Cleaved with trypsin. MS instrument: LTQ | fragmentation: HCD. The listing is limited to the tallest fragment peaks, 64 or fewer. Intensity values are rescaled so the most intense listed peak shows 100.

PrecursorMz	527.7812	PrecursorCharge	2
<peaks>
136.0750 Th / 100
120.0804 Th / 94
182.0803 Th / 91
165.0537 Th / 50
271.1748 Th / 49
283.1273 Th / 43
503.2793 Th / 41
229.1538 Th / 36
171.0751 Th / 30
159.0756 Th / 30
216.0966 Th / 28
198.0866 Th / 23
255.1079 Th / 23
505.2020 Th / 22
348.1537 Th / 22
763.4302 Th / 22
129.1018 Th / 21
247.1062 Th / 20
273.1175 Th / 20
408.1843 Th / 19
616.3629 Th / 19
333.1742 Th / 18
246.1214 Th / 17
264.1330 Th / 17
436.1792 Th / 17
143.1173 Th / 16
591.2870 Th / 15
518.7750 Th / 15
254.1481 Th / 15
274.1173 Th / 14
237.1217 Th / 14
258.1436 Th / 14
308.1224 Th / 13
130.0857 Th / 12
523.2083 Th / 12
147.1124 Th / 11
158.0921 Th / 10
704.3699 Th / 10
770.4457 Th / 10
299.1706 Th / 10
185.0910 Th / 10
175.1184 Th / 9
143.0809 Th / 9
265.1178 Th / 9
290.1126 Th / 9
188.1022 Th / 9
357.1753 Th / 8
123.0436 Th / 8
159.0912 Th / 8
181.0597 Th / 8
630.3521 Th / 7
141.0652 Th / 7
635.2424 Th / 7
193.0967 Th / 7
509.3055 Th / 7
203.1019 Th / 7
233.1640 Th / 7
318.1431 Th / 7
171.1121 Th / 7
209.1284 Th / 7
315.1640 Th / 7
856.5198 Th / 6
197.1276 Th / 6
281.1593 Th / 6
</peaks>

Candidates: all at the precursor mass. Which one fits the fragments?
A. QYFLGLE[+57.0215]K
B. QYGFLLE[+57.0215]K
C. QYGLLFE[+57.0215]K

A fits best. Matching the b and y ions to the spectrum gives 5 for A, 3 for B and 3 for C.

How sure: fairly confident, 90%
What each peak is: 147.1124 -> y1, 333.1742 -> y2, 503.2793 -> y4, 616.3629 -> y5, 763.4302 -> y6, 129.1018 -> y1-H2O, 130.0857 -> y1-NH3, 315.1640 -> y2-H2O, 274.1173 -> b2-H2O, 591.2870 -> b5-H2O, 704.3699 -> b6-H2O, 264.1330 -> a2, 518.7750 -> parent-H2O^2, 357.1753 -> internal-GLE[+57.0215], 120.0804 -> imm. F, 136.0750 -> imm. Y